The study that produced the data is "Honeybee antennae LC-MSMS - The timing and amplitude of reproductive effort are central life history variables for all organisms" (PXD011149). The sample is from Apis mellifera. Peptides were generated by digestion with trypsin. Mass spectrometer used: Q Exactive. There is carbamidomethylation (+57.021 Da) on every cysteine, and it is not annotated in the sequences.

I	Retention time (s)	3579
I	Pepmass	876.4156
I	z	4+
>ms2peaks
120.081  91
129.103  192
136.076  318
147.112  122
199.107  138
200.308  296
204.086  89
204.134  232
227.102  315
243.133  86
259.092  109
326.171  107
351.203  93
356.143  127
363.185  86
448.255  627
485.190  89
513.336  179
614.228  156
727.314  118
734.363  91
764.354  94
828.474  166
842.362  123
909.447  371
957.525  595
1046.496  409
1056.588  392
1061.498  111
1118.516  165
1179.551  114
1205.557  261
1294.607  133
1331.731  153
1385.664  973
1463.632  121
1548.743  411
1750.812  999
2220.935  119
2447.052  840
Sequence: KTLGISLDEVPEEEEIQEEESGPTEKQDSEK - good, 90%
Molecular formula: C146H236N36O63
Matched intensity: 39%
Source protein: Heat shock protein 83 (412150, A0A7M7R608)
Protein positions: 749-779
Taxon: Apis mellifera
Marked peaks: 147.112 y1+; 363.185 y3+; 734.363 y6+; 1061.498 y9+; 1118.516 y10+; 1205.557 y11+; 1463.632 y13+; 2220.935 y19+; 2447.052 y21+; 513.336 b5+; 828.474 b8+; 957.525 b9+; 1056.588 b10+; 129.103 y1-H2O+; 326.171 int(EVP); 356.143 int(PEE); 614.228 int(PEEEE); 727.314 int(PEEEEI)
Probable second peptide in the scan: SDYPELHSTSWPFGK (2+, m/z 875.91): 204.134 y2+; 351.203 y3+; 448.255 y4+; 842.362 b7+; 909.447 y8+; 1046.496 y9+; 1548.743 y13+